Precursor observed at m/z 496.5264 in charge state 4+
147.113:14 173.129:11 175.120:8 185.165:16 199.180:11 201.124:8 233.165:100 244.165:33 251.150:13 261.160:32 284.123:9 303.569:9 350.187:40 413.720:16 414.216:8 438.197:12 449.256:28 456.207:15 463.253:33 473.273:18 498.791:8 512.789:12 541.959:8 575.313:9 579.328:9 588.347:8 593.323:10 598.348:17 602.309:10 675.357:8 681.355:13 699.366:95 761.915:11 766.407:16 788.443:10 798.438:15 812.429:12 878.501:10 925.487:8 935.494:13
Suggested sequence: FLVTSHIHLHVPEGATPK
ID confidence: 99%
Modified residues: none; Formula: C92H143N25O24; Mass error: +1.4 ppm; Backbone bonds with an ion: 11 of 17; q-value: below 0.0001; Measured neutral mass: 1982.076 Da
Fragment assignments:
mz,ion
233.165,a2+
699.366,y7+
350.187,y7++
244.165,y2+
261.160,b2+
473.273,y5+
456.207,internal PEGAT
798.438,b7+
147.113,y1+
251.150,internal HI
935.494,b8+
681.355,y7-H2O+
812.429,y15++
173.129,internal VT-CO
761.915,y14++
593.323,b10++
602.309,y6+
284.123,internal PEG
541.959,y15+++
201.124,internal VT

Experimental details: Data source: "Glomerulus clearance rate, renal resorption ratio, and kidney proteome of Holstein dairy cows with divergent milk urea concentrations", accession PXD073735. Taxonomy: Bos taurus. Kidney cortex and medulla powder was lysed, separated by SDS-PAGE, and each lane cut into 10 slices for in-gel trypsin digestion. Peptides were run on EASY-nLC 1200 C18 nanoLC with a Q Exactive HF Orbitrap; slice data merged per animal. Sample details: strain: German Holstein; material: kidney cortex and medulla; medium: total mixed ration, 15% crude protein. Protease for the digest: trypsin. Mass spectrometer used: Q Exactive HF.